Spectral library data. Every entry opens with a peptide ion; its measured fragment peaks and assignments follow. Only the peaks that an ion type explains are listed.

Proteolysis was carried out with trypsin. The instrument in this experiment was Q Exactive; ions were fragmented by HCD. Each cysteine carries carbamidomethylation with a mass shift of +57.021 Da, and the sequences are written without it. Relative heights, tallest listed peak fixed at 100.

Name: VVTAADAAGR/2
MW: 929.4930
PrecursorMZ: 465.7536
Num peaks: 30
72.082 84 V immonium
74.061 5 T immonium
115.087 19 internal AA-CO
143.081 19 internal AA
145.097 14 internal TA-CO
155.081 5 internal TA-H2O
158.092 2 y1-NH3
171.149 100 a2
173.092 20 internal TA
173.129 2 internal VT-CO
175.119 14 y1
199.144 45 b2
201.123 2 internal VT
232.140 2 y2
244.129 5 internal TAA
258.106 2 internal AAD
282.181 6 b3-H2O
300.191 8 b3
303.178 6 y3
353.218 5 b4-H2O
359.154 2 internal TAAD
366.685 2 y8++
374.213 21 y4
407.214 11 y9-H2O++
456.749 9 p-H2O++
489.242 18 y5
560.278 42 y6
631.314 31 y7
714.354 2 y8-H2O
732.362 96 y8
Conf.: confident